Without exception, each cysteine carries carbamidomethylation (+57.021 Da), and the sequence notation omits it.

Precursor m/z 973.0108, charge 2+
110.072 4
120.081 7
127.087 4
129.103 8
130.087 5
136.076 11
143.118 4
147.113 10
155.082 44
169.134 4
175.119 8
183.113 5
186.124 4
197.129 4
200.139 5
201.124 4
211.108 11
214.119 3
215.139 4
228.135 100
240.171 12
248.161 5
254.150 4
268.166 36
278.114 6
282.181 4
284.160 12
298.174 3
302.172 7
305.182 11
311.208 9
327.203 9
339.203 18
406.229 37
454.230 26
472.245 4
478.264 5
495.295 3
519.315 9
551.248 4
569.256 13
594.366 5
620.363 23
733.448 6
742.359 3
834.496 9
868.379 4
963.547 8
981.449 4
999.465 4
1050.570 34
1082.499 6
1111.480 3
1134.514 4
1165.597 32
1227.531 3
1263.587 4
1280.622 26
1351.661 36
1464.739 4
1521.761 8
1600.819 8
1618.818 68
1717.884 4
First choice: INVPGIADN(deam)SETITITGTK
Match probability: 99%
Could also be: none
Modifications: deamidation on N9
Elemental formula: C83H141N21O32
Theoretical neutral mass: 1944.0052 Da
Matched intensity: 81%
Cleavages seen: 16 of 18
Neutral mass: 1944.007 Da
Order not shown by the fragments: I1-N2, S10-E11
What each peak is:
110.072 4 ?
120.081 7 ?
127.087 4 internal PG-CO
129.103 8 y1-H2O
130.087 5 y1-NH3
136.076 11 ?
143.118 4 ?
147.113 10 y1
155.082 44 internal PG
169.134 4 internal VP-CO
175.119 8 ?
183.113 5 ?
186.124 4 internal NV-CO
197.129 4 internal VP
200.139 5 a2
201.124 4 ?
211.108 11 b2-NH3
214.119 3 internal NV
215.139 4 internal TI
228.135 100 b2
240.171 12 ?
248.161 5 y2
254.150 4 internal VPG
268.166 36 internal PGI
278.114 6 ?
282.181 4 ?
284.160 12 ?
298.174 3 ?
302.172 7 ?
305.182 11 y3
311.208 9 ?
327.203 9 b3
339.203 18 internal PGIA
406.229 37 y4
454.230 26 internal PGIAD
472.245 4 ?
478.264 5 ?
495.295 3 ?
519.315 9 y5
551.248 4 ?
569.256 13 internal PGIADN(deam)
594.366 5 b6
620.363 23 y6
733.448 6 y7
742.359 3 ?
834.496 9 y8
868.379 4 ?
963.547 8 ?
981.449 4 ?
999.465 4 ?
1050.570 34 y10
1082.499 6 ?
1111.480 3 ?
1134.514 4 ?
1165.597 32 y11
1227.531 3 ?
1263.587 4 y12-NH3
1280.622 26 y12
1351.661 36 y13
1464.739 4 y14
1521.761 8 y15
1600.819 8 y16-H2O
1618.818 68 y16
1717.884 4 y17

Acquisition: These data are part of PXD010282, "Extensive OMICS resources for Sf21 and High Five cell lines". The study's record names Spodoptera frugiperda and Trichoplusia ni. Experimental condition: strain: Sf21; material: cells; extract: tryptic peptides, high pH reversed-phase prefractionated; method: MaxQuant Andromeda peak list, HCD FTMS. Proteolytic enzyme: trypsin. These are deconvoluted peaks, so an ion of higher charge, the precursor included, can appear at its 1+ m/z.